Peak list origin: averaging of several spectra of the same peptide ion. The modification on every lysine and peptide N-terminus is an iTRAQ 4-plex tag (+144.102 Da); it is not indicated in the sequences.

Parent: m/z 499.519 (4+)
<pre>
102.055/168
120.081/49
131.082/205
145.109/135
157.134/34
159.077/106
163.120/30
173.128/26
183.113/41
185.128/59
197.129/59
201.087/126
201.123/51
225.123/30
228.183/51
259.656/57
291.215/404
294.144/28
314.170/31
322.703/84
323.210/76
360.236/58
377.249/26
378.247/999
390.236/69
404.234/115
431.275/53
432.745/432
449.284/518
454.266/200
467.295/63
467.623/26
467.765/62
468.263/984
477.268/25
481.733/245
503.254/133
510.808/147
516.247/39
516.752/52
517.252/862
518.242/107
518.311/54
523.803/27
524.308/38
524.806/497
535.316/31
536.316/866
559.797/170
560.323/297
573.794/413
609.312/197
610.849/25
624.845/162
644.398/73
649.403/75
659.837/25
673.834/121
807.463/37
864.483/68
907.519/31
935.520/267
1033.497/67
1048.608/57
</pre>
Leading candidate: KTGS[Phospho]YGALAEISASK
Confidence: 80%
Alternative assignments: KT[Phospho]GSYGALAEISASK (confidence 20%)
Positional isomers that this scan does not fully resolve.
Protein's organism: Mus musculus
Peak labels for the leading candidate: 378.247 is y2, 468.263 is b7-H3PO4++, 536.316 is y4, 517.252 is b7++, 449.284 is y3, 524.806 is b8-H3PO4++, 432.745 is b6-H3PO4++, 573.794 is b8++, 291.215 is y1, 560.323 is b9-H3PO4++, 935.520 is b7-H3PO4, 481.733 is b6++, 131.082 is int TG-CO, 609.312 is b9++, 102.055 is imm. E, 624.845 is b10-H3PO4++, 145.109 is intact tag, 201.087 is int AE, 673.834 is b10++, 404.234 is b5-H3PO4++, 159.077 is int TG, 322.703 is b4-H3PO4++, 649.403 is y5, 644.398 is b4-H3PO4, 864.483 is b6-H3PO4, 1033.497 is b7, 185.128 is int AL, 360.236 is y2-H2O, 259.656 is y4-H2O++, 1048.608 is b8-H3PO4, 518.311 is y4-H2O, 431.275 is y3-H2O, 201.123 is int IS, 183.113 is int IS-H2O, 807.463 is b5-H3PO4, 157.134 is int AL-CO, 314.170 is int LAE, 173.128 is int IS-CO

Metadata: Taxon: Mus musculus. The experiment used HCD for fragmentation.